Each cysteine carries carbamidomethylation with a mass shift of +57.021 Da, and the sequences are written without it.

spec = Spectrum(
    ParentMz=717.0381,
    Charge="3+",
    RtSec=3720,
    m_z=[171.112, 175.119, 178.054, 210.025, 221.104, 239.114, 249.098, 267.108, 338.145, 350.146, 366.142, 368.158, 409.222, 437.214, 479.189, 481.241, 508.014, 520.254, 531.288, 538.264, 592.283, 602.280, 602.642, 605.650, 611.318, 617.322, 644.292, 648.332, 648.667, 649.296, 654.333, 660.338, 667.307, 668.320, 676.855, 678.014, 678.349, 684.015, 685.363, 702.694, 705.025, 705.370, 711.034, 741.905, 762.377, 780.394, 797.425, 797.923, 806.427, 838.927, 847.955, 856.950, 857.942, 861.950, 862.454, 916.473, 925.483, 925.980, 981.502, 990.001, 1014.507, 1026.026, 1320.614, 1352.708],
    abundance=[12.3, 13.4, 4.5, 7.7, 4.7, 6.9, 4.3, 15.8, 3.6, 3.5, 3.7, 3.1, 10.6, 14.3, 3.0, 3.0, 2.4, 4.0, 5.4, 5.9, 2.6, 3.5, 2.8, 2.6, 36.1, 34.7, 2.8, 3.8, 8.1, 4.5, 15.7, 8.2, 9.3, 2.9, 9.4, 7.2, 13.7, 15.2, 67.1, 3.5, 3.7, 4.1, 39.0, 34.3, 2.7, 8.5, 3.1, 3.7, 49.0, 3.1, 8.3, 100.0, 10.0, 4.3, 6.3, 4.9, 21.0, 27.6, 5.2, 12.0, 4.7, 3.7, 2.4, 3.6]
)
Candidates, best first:
#1 VAEHTEIPLQNTREVQER - 0.99
Mods: none | Calculated monoisotopic mass: 2148.0923 Da | Explained intensity: 76% | Cleavages seen: 10 of 17 | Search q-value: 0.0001 | Residues the ladder does not order: P8-R13, V15-E17
Peak labels:
175.119	y1 +R
531.288	y4 +VQE
660.338	y5 +E
685.363	y11^2+
741.905	y12^2+ +I
806.427	y13^2+ +E
856.950	y14^2+ +T
925.483	y15^2+ +H
617.322	y15^3+
990.001	y16^2+ +E
684.015	y17^3+ +A
171.112	b2 +VA
437.214	b4 +EH
538.264	b5 +T
667.307	b6 +E
780.394	b7 +I
1014.507	y8-NH3
676.855	y11-NH3^2+
797.425	y13-H2O^2+
916.473	y15-H2O^2+
520.254	b5-H2O
649.296	b6-H2O
762.377	b7-H2O
409.222	a4
711.034	precursor-H2O^3+
221.104	HT-H2O internal
239.114	HT internal
249.098	EH-H2O internal
267.108	EH internal
338.145	AEH internal
350.146	EHT-H2O internal
368.158	EHT internal
481.241	HTEI internal
797.923	y13-H2O^2+ iso1
925.980	y15^2+ iso1

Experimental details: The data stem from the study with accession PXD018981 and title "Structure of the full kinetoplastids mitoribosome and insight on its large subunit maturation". The study's record names Leishmania tarentolae and Trypanosoma cruzi cruzi. The peptides result from digestion with trypsin. The instrument in this experiment was Q Exactive.